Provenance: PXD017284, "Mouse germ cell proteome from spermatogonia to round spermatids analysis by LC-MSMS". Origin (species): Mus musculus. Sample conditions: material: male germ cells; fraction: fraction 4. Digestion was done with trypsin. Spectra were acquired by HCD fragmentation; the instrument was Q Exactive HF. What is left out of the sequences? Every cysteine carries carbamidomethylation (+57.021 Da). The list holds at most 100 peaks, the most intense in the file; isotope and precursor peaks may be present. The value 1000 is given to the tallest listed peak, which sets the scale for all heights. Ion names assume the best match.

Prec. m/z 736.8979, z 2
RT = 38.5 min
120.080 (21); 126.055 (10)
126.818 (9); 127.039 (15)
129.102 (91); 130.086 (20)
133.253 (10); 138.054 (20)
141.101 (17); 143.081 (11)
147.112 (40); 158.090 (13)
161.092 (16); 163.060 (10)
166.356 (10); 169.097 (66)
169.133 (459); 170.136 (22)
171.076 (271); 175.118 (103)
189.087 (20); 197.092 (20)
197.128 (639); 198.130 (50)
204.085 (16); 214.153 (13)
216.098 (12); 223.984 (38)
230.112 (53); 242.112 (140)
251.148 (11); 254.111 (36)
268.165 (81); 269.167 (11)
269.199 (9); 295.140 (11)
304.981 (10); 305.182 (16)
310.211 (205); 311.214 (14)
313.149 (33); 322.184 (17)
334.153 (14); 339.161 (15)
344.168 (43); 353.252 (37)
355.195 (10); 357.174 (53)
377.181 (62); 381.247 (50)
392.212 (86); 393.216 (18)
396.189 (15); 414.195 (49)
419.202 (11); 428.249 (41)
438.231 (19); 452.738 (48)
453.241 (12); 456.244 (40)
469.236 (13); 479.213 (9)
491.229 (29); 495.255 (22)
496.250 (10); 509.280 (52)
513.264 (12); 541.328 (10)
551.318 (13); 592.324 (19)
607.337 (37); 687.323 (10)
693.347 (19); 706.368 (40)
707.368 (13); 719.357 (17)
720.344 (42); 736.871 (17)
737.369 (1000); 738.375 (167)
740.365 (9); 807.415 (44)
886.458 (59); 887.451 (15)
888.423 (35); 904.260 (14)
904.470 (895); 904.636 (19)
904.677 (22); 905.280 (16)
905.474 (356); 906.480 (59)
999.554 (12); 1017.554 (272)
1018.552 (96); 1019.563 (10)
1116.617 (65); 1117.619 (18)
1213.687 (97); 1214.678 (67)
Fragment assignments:
| m/z | ion |
|---|---|
| 147.112 | y1 |
| 305.182 | y3 |
| 392.212 | y4 |
| 592.324 | y6 |
| 706.368 | y7 |
| 807.415 | y8 |
| 904.470 | y9 |
| 452.738 | y9++ |
| 1017.554 | y10 |
| 509.280 | y10++ |
| 1116.617 | y11 |
| 1213.687 | y12 |
| 607.337 | y12++ |
| 189.087 | b2 |
| 357.174 | b4 |
| 456.244 | b5 |
| 129.102 | y1-H2O |
| 130.086 | y1-NH3 |
| 886.458 | y9-H2O |
| 999.554 | y10-H2O |
| 171.076 | b2-H2O |
| 242.112 | b3-H2O |
| 339.161 | b4-H2O |
| 438.231 | b5-H2O |
| 551.318 | b6-H2O |
| 161.092 | a2 |
| 428.249 | a5 |
| 141.101 | internal AP-CO |
| 169.097 | internal AP |
| 169.133 | internal PV-CO |
| 197.128 | internal PV |
| 216.098 | internal TN |
| 268.165 | internal APV |
| 295.140 | internal PTN-H2O |
| 310.211 | internal PVL |
| 313.149 | internal PTN |
| 381.247 | internal APVL |
| 414.195 | internal PTNT |
| 513.264 | internal PTNTV |
| 170.136 | internal PV-CO isotope |
| 198.130 | internal PV isotope |
| 269.167 | internal APV isotope |
| 311.214 | internal PVL isotope |
| 393.216 | y4 isotope |
| 453.241 | y9++ isotope |
| 707.368 | y7 isotope |
| 1018.552 | y10 isotope |
| 1019.563 | y10 2nd isotope |
| 1117.619 | y11 isotope |
Match: STAPVLPTNTVSSAK, probability 99%
PTMs: none
Molecular formula: C63H109N17O23
Monoisotopic mass: 1471.7882 Da
Precursor error: -4.7 ppm
Explained intensity: 63%
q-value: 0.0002
Protein: Myocardin-related transcription factor B (Mrtfb, P59759)
Species: Mus musculus
Precursor neutral mass: 1471.781 Da